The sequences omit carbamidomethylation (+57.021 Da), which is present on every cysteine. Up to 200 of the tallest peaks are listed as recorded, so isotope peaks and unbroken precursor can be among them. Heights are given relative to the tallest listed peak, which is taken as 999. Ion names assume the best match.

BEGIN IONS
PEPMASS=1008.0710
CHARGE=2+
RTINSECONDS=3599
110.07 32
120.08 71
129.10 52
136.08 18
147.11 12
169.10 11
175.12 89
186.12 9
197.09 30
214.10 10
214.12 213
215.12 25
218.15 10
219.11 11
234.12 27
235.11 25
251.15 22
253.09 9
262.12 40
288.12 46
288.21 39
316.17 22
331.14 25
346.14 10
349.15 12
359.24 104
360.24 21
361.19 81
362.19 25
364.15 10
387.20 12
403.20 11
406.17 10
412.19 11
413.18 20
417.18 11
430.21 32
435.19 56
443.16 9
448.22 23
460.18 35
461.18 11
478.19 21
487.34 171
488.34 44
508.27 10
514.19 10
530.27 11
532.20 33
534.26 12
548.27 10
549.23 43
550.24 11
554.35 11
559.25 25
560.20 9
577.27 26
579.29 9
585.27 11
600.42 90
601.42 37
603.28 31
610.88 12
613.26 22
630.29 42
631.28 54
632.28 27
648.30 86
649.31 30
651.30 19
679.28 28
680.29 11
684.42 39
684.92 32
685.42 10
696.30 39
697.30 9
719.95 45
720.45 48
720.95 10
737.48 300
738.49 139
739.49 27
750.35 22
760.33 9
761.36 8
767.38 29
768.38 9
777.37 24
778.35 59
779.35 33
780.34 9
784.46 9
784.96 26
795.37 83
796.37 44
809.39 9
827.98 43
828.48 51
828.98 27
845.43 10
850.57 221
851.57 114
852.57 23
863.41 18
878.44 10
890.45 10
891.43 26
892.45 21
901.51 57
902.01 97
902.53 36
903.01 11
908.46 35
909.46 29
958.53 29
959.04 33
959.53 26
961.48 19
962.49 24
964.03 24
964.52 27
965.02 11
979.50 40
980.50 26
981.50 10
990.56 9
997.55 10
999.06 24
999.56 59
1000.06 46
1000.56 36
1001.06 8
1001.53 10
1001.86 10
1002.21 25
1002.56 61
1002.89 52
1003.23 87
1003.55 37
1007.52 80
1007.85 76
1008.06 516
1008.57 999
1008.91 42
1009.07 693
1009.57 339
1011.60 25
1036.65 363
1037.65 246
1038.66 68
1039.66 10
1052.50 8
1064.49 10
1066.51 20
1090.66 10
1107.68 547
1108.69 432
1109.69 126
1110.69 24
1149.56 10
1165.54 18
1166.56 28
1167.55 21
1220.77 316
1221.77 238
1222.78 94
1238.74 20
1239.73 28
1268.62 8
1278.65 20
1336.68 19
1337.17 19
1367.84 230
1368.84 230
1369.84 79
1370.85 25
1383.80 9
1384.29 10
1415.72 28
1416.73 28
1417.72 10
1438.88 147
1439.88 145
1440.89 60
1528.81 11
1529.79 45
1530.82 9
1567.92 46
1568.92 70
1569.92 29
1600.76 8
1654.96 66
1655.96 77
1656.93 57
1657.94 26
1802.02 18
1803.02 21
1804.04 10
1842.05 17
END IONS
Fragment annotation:
ion	m/z
y1 +R	175.12
y2 +L	288.21
y3 +A	359.24
y4 +K	487.34
y5 +I	600.42
y6 +H	737.48
y7 +I	850.57
y8 +W	1036.65
y9 +A	1107.68
y9++	554.35
y10 +I	1220.77
y10++	610.88
y11 +F	1367.84
y11++	684.42
y12 +A	1438.88
y12++	719.95
y13 +E	1567.92
y13++	784.46
y14 +S	1654.96
y14++	827.98
y15 +F	1802.02
y15++	901.51
y16++ +N	958.53
b2 +VN	214.12
b3 +F	361.19
b4 +S	448.22
b5 +E	577.27
b6 +A	648.30
b7 +F	795.37
b8 +I	908.46
b9 +A	979.50
b11 +WI	1278.65
b12 +H	1415.72
b13 +I	1528.81
y6-NH3	720.45
y9-NH3	1090.66
b2-NH3	197.09
b4-H2O	430.21
b5-H2O	559.25
b6-H2O	630.29
b6-NH3	631.28
b7-H2O	777.37
b7-NH3	778.35
b8-H2O	890.45
b8-NH3	891.43
b9-H2O	961.48
a2	186.12
a7	767.38
precursor-H2O++	999.06
precursor-NH3++	999.56
precursor++	1008.06
AF internal	219.11
NF-CO internal	234.12
FS internal	235.11
IH internal	251.15
NF internal	262.12
SEA internal	288.12
NFS-H2O internal	331.14
FSE-H2O internal	346.14
NFS internal	349.15
FSE internal	364.15
FSEA internal	435.19
NFSE internal	478.19
imm(H)	110.07
imm(F)	120.08
b2 iso1	215.12
y3 iso1	360.24
b3 iso1	362.19
y4 iso1	488.34
y5 iso1	601.42
b6-NH3 iso1	632.28
b6 iso1	649.31
y11++ iso1	684.92
y11++ iso2	685.42
y6 iso1	738.49
y6 iso2	739.49
a7 iso1	768.38
b7-NH3 iso1	779.35
b7 iso1	796.37
y14++ iso1	828.48
y14++ iso2	828.98
y7 iso1	851.57
y7 iso2	852.57
y15++ iso1	902.01
b8 iso1	909.46
y16++ iso1	959.04
y16++ iso2	959.53
b9 iso1	980.50
b9 iso2	981.50
precursor-NH3++ iso1	1000.06
precursor-NH3++ iso2	1000.56
precursor-NH3++ iso3	1001.06
precursor++ iso1	1008.57
precursor++ iso2	1009.07
precursor++ iso3	1009.57
y8 iso1	1037.65
y8 iso2	1038.66
y8 iso3	1039.66
y9 iso1	1108.69
y9 iso2	1109.69
y9 iso3	1110.69
y10 iso1	1221.77
y10 iso2	1222.78
y11 iso1	1368.84
y11 iso2	1369.84
y11 iso3	1370.85
b12 iso1	1416.73
b12 iso2	1417.72
y12 iso1	1439.88
y12 iso2	1440.89
y13 iso1	1568.92
y13 iso2	1569.92
y14 iso1	1655.96
y15 iso1	1803.02
y15 iso2	1804.04
Assignment: VNFSEAFIAWIHIKALR (high)
Error: +6.0 ppm
Cleavages seen: 16 of 16
Measured neutral mass: 2014.127 Da
Residues whose order the peaks leave open: none

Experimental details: Sample source (organism): Homo sapiens. Proteins were subjected to digestion with trypsin. Fragmentation | HCD.